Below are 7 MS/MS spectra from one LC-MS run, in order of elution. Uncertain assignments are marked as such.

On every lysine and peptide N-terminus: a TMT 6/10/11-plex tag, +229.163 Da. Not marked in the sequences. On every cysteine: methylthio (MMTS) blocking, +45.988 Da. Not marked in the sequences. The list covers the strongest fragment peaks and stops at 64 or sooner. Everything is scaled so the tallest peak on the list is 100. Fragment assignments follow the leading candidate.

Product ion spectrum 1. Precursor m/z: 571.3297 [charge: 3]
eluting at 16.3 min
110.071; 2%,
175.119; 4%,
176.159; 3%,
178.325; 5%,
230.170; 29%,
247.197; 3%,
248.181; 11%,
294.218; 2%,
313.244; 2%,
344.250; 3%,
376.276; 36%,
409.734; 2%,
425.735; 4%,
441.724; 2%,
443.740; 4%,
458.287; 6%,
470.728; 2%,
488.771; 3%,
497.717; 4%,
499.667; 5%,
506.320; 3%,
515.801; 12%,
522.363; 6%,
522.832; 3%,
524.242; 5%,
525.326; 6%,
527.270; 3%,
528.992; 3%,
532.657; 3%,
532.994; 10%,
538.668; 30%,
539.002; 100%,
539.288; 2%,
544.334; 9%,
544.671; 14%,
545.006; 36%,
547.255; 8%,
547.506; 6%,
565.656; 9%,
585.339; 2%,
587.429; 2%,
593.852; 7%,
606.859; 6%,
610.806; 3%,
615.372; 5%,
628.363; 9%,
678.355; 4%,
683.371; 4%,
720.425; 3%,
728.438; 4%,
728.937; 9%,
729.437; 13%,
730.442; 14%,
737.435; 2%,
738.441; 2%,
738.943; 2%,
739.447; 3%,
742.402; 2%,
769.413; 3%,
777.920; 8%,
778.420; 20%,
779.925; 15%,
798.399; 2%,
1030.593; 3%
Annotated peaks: 230.170 tag ion | 294.218 b1^2 | 376.276 y1 | 458.287 b4^2 | 515.801 b5^2 | 585.339 b6-17^2 | 587.429 b1 | 593.852 b6^2 | 1030.593 b5
Candidate peptides:
1) KQAEDRCK as its M+1 isotope: 55%

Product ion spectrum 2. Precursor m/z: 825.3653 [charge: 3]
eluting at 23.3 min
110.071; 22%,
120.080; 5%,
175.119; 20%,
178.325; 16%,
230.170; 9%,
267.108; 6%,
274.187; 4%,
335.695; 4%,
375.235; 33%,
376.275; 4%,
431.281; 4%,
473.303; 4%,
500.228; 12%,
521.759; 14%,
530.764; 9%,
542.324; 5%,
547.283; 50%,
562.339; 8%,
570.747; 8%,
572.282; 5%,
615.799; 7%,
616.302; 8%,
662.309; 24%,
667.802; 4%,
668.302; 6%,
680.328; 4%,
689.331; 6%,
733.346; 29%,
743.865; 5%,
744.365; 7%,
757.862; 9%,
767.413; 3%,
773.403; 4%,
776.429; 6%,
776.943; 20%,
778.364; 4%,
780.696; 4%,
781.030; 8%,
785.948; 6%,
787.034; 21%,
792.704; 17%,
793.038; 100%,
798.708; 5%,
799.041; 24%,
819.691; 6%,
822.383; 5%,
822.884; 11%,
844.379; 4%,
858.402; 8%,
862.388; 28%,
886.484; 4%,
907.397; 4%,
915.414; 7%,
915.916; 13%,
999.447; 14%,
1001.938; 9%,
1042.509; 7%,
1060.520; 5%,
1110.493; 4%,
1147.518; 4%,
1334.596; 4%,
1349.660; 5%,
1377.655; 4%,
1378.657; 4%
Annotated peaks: 110.071 immonium H | 120.080 immonium F | 175.119 y1 | 230.170 tag ion | 267.108 internal HE | 274.187 y2 | 335.695 b4-98^2 | 375.235 y3 | 473.303 b2 | 500.228 y9^2 | 521.759 b7-98^2 | 542.324 b3-98 | 547.283 y5 | 570.747 b7^2 | 572.282 b8-98^2 | 615.799 b9-98^2 | 616.302 b9-98^2 13C | 662.309 y6 | 667.802 y12^2 | 668.302 y12^2 13C | 689.331 b10-98^2 | 733.346 y7 | 757.862 b11-98^2 | 792.704 p-98^3 | 819.691 p-17^3 | 822.383 b12-98^2 | 844.379 y8-18 | 862.388 y8 | 915.414 b14-98^2 | 915.916 b14-98^2 13C | 999.447 y9 | 1042.509 b7-98 | 1334.596 y12 | 1377.655 b10-98 | 1378.657 b10-98 13C
Candidate peptides:
1) SRS[Phospho]QEQDTSFHEAN[Deamidated]GDTVR: 90%
Modifications: phosphorylation on S3 and deamidation on N14
Precursor error: +1.2 ppm
Share of listed intensity explained: 57%
Protein's organism: Mus musculus

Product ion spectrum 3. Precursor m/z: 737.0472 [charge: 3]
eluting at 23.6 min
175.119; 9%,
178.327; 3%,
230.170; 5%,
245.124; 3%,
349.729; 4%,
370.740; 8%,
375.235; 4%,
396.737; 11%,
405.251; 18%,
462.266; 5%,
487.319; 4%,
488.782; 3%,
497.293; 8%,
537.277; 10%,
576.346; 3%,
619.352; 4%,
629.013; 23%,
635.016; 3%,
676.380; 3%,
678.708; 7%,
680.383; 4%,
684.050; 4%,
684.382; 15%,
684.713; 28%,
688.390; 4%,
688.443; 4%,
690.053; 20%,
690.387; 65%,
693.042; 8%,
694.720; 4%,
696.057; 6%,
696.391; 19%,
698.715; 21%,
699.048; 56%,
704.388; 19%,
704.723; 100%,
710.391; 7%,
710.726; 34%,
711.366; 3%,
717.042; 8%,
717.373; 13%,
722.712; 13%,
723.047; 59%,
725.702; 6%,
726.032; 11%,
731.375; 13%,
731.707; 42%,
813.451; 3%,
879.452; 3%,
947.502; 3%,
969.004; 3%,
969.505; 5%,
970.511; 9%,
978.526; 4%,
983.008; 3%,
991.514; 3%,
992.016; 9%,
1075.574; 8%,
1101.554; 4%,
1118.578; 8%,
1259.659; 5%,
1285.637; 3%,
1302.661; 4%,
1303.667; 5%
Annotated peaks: 175.119 y1 | 230.170 tag ion | 245.124 y2-17 | 370.740 b4^2 | 375.235 y3 | 405.251 b5-98^2 | 462.266 y4 | 487.319 b2 | 497.293 b7-98^2 | 537.277 b7-18^2 | 731.375 b11^2
Candidate peptides:
1) TRPRS[Phospho]PSPVSSERSLSR as its M+1 isotope: 80%
2) TRPRSPS[Phospho]PVSSERSLSR as its M+1 isotope: 10%
The doubt is over which residue is modified.
Protein's organism: Mus musculus

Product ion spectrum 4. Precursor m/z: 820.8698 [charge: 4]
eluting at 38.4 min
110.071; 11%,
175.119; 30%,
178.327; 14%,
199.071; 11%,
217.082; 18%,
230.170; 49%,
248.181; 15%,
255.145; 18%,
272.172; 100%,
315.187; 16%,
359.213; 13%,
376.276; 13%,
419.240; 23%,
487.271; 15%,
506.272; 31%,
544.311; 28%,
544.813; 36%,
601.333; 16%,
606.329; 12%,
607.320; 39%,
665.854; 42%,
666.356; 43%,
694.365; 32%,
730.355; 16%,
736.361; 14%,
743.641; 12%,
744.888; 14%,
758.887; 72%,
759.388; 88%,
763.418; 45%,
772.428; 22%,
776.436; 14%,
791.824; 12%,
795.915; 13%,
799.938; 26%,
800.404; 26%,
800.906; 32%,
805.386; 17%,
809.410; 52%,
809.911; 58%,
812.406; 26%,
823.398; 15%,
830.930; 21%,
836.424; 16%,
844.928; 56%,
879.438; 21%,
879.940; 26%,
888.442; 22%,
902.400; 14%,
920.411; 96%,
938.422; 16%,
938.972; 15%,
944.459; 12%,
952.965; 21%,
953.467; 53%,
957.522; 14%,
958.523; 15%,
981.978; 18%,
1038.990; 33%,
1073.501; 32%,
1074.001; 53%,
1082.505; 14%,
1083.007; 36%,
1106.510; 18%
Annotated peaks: 175.119 y1 | 199.071 internal SE-18 | 217.082 internal SE | 230.170 tag ion | 255.145 y2-17 | 272.172 y2 | 359.213 b1 | 419.240 y3 | 487.271 b3 | 506.272 y4 | 544.311 b7^2 | 544.813 b7^2 13C | 601.333 b8^2 | 607.320 y5 | 665.854 b9^2 | 666.356 b9^2 13C | 694.365 b10^2 | 730.355 b6 | 736.361 y6 | 758.887 b11^2 | 759.388 b11^2 13C | 800.404 b12-18^2 | 800.906 b12-18^2 13C | 805.386 y7-98 | 809.410 b12^2 | 809.911 b12^2 13C | 844.928 b13^2 | 879.438 b14-18^2 | 879.940 b14-18^2 13C | 888.442 b14^2 | 920.411 y8-98 | 944.459 b15-17^2 | 952.965 b15^2 | 1038.990 b17^2 | 1073.501 b18-18^2 | 1074.001 b18-17^2 | 1082.505 b18^2 | 1106.510 y10-98
Candidate peptides:
1) EGAGGEKNEGETASEGDSVDS[Phospho]ETSFPR: 60%
2) EGAGGEKNEGETASEGDS[Phospho]VDSETSFPR: 35%
The doubt is over which residue is modified.
Protein's organism: Mus musculus

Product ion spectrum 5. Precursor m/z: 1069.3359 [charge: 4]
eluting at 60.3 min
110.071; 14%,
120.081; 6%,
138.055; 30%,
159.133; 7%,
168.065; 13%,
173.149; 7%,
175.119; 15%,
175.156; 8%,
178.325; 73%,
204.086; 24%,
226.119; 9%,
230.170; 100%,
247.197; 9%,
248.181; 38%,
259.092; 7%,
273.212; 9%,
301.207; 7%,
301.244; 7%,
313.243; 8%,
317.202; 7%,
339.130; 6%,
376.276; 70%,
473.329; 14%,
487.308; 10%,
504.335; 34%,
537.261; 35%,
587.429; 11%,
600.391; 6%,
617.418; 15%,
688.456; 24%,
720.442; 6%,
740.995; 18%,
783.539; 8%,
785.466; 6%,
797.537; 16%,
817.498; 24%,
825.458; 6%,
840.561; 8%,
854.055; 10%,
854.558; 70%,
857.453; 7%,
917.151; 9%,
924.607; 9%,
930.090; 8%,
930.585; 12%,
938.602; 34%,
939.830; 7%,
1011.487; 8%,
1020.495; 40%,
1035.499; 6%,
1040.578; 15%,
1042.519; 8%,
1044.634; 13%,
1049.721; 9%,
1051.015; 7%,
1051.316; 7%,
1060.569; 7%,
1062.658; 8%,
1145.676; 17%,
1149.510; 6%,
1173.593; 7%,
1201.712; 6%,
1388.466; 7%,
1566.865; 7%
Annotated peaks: 230.170 tag ion | 376.276 y1 | 487.308 y2-17 | 504.335 y2 | 587.429 b1 | 600.391 y3-17 | 617.418 y3 | 688.456 y4 | 740.995 b7^2 | 797.537 b8^2 | 817.498 y5 | 854.558 b9^2 | 930.090 b11-17^2 | 930.585 y6 | 938.602 b11^2 | 1044.634 y7 | 1145.676 y8 | 1201.712 b17^2 | 1566.865 b25-98^2
Candidate peptides:
1) KKPTPIQLNPAPDGSAVN[Deamidated]GT[Phospho]SSAETNLEALQK: 30%
2) KKPTPIQLNPAPDGSAVNGTS[Phospho]SAETNLEALQK as its M+1 isotope: 20%
3) KKPTPIQLNPAPDGSAVNGTSS[Phospho]AETNLEALQK as its M+1 isotope: 20%
4) KKPTPIQLNPAPDGSAVNGT[Phospho]SSAETNLEALQK as its M+1 isotope: 10%

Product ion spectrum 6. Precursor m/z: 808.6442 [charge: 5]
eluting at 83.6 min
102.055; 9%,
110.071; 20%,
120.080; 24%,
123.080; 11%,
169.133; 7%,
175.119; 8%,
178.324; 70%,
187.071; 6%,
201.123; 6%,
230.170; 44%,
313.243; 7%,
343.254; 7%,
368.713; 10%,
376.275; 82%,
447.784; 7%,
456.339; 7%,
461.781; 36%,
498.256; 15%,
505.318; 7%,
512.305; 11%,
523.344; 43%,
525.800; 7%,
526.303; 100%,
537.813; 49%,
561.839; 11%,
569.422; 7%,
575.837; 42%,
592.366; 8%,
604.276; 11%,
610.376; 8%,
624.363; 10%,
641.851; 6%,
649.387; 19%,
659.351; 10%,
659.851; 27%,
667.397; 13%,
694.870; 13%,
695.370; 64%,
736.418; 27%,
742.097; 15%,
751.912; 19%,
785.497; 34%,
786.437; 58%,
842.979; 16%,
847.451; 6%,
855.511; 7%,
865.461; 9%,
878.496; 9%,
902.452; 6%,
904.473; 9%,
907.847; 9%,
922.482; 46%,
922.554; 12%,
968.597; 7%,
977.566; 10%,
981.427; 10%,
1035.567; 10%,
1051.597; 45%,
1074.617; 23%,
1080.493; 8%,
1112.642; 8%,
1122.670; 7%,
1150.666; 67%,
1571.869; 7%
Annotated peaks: 102.055 immonium E | 110.071 immonium H | 120.080 immonium F | 187.071 internal GE | 201.123 internal LS | 230.170 tag ion | 343.254 b1 | 368.713 y5-98^2 | 376.275 y1 | 456.339 b2 | 461.781 b6^2 | 498.256 internal PVSVD | 523.344 y2 | 526.303 b7^2 | 569.422 b3 | 575.837 b8^2 | 592.366 y3-18 | 604.276 internal PPFFD | 610.376 y3 | 624.363 b9^2 | 649.387 y4-18 | 667.397 y4 | 736.418 y5-98 | 742.097 b15^3 | 785.497 b5 | 865.461 y6-98 | 907.847 b20^3 | 922.482 y7-98 | 922.554 b6 | 977.566 internal PFFDLK | 1035.567 y8-98 | 1051.597 b7 | 1112.642 b15^2 | 1122.670 a8 | 1150.666 b8
Candidate peptides:
1) LILSEHEVPPFFDLKPVSVDLALGES[Phospho]GSFK as its M+1 isotope: 95%
Modifications: phosphorylation on S26
Share of listed intensity explained: 62%
Protein's organism: Mus musculus

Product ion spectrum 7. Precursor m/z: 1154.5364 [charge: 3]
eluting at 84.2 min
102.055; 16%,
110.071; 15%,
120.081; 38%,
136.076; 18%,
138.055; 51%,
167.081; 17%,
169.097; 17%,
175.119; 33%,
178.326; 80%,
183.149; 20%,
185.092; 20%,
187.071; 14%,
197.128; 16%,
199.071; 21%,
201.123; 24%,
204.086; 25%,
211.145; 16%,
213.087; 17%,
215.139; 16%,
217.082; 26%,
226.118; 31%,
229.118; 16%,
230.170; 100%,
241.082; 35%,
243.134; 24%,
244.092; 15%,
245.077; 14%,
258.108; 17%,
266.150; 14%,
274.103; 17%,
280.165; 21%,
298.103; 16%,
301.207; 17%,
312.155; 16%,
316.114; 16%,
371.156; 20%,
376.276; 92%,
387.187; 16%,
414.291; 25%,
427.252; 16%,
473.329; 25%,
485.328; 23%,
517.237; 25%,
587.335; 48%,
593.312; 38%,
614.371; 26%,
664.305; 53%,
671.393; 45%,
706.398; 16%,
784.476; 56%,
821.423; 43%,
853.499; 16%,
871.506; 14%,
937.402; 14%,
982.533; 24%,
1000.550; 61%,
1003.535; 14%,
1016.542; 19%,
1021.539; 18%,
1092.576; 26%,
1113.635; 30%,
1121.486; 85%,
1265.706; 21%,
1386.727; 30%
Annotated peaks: 102.055 immonium E | 120.081 immonium F | 175.119 y1 | 230.170 tag ion | 258.108 internal AEG | 274.103 internal SAD | 298.103 internal GEE-18 | 301.207 b1 | 316.114 internal GEE | 371.156 internal GEPS | 387.187 internal EGIS | 414.291 b2 | 485.328 b3 | 517.237 y5-98 | 614.371 b4 | 664.305 y6-98 | 671.393 b5 | 784.476 b6 | 853.499 b7-18 | 871.506 b7 | 937.402 y9-98 | 982.533 b8-18 | 1000.550 b8 | 1113.635 b9 | 1121.486 y11-98 | 1386.727 b12
Candidate peptides:
1) AIAEGISELSADLLQGEEGEPSSADFGS[Phospho]SER as its M+1 isotope: 50%
2) AIAEGISELSADLLQGEEGEPSSADFGSS[Phospho]ER as its M+1 isotope: 50%
The doubt is over which residue is modified.
Protein's organism: Mus musculus

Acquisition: The material is from Mus musculus. The sample: strain: C57BL/6J; material: quadriceps muscle; extract: TiO2 phosphopeptide enrichment (acetyl-lysine flow-through); sex: male; mixed groups: young, aged, aged + Corylin, pooled reference. The enzyme used for digestion was trypsin. The instrument was Orbitrap Fusion Lumos.